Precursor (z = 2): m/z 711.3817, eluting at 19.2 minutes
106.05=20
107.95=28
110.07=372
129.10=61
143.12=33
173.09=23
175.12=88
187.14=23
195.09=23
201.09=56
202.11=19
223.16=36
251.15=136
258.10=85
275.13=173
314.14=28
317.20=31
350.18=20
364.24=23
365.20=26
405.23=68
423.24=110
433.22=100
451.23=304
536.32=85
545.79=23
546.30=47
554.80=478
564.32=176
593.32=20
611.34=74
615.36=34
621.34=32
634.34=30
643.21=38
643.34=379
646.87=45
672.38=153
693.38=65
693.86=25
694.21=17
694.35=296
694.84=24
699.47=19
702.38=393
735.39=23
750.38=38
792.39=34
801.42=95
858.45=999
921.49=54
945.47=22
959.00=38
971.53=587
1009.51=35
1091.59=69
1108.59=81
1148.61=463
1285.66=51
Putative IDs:
1. EALHLGEGGGLAAAR	99%
Chemical formula: C60H100N20O20
Calculated monoisotopic mass: 1420.7423 Da
Error: +4.6 ppm
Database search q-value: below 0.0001
Protein match: Cytosolic protein (C3Y92_14065, A0A4P6HML3)
Location: 146-160
Measured neutral mass: 1420.749 Da
Order taken from the database: G9-A12
What each peak is:
858.45 y10+
971.53 y11+
554.80 y12++
702.38 precursor-H2O++
110.07 H immonium
451.23 b4+
564.32 b5+
672.38 y8+
251.15 internal LH
423.24 a4+
433.22 b4-H2O+
801.42 y9+
175.12 y1+
536.32 a5+
1108.59 y12+
611.34 y13++
201.09 b2+
546.30 b5-H2O+
646.87 y14++
750.38 b7+
223.16 internal LH-CO
615.36 y7+
621.34 b6+
317.20 y3+
173.09 a2+
545.79 y12-H2O++
364.24 internal LHL

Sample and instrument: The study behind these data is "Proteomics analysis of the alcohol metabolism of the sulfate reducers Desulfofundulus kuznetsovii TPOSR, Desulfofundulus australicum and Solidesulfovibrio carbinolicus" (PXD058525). Digestion: trypsin. The fragmentation method was HCD, and the measurements were made on Orbitrap Exploris 480.